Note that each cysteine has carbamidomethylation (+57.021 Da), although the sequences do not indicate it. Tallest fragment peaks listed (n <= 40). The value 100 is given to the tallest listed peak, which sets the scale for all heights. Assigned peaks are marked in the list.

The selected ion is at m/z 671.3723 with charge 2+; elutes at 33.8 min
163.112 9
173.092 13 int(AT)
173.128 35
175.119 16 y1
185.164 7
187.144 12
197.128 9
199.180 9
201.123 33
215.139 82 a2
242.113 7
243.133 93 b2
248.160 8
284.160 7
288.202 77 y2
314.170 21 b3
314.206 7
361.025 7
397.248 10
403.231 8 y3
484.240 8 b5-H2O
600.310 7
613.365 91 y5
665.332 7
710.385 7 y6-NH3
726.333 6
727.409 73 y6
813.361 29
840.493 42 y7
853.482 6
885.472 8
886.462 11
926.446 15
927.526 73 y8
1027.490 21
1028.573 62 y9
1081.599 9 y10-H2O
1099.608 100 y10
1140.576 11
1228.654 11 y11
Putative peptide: LEATSLNPLDLR (prob. 99%)
Modifications: none | Elemental formula: C58H100N16O20 | Theoretical neutral mass: 1340.7300 Da | Bonds covered: 10 of 11 | Neutral mass: 1340.730 Da
Another precursor seems to contribute: SLLTISSEFDTK [z=2] - b2 201.123, y2 248.160, b3 314.206, y6 726.333, y7 813.361, y8 926.446, y9 1027.490, y10 1140.576

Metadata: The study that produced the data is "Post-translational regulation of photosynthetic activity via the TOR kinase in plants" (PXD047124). The sample was taken from Nicotiana benthamiana. Experimental condition: material: leaf; treatment: biotin labelling; extract: streptavidin enrichment of biotinylated proteins. The protease used was trypsin. These are HCD spectra acquired on Q Exactive.